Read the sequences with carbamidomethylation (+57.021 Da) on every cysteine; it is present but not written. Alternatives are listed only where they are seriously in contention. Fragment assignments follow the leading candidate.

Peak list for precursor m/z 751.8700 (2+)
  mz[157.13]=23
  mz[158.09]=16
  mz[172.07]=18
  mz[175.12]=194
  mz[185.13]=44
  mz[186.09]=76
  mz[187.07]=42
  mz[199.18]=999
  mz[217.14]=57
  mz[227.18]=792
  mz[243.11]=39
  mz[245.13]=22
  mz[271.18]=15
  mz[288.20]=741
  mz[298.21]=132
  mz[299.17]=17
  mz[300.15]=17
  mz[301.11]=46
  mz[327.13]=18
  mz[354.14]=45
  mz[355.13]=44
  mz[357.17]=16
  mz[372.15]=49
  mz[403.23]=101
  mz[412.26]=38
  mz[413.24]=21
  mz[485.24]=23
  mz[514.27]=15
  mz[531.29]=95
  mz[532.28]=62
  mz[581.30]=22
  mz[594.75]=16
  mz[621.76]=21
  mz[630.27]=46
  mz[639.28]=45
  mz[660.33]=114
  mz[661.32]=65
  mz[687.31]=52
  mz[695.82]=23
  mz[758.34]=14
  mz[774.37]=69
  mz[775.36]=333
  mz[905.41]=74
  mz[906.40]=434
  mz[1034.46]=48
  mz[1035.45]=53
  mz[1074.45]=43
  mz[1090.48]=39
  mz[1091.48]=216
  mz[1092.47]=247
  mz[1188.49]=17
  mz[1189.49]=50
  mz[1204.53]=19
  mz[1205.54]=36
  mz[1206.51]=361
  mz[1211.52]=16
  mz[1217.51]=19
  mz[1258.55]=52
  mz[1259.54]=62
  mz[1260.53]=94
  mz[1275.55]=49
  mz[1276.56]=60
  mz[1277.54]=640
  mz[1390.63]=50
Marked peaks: 175.12 [y1] | 288.20 [y2] | 403.23 [y3] | 531.29 [y4] | 660.33 [y5] | 775.36 [y6] | 906.40 [y7] | 1034.46 [y8] | 1091.48 [y9] | 1276.56 [y11] | 227.18 [b2] | 298.21 [b3] | 412.26 [b4] | 158.09 [y1-17] | 271.18 [y2-17] | 514.27 [y4-17] | 758.34 [y6-17] | 1074.45 [y9-17] | 1188.49 [y10-17] | 594.75 [y10-17(2+)] | 1258.55 [y11-18] | 1259.54 [y11-17] | 630.27 [y11-17(2+)] | 199.18 [a2] | 157.13 [int LA-28] | 172.07 [int NG] | 185.13 [int LA] | 186.09 [int AN] | 243.11 [int ANG] | 299.17 [int LAN] | 357.17 [int QDI]
Candidate peptides:
- ILANGQMN[+0.9840]EQDIR | 85%
- ILANGQMNEQ[+0.9840]DIR | 15%
Monoisotopic mass: 1501.7195 Da
Order not shown by the fragments: none

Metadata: The analysed material came from Homo sapiens. Digestion protease: trypsin. The method of fragmentation was HCD.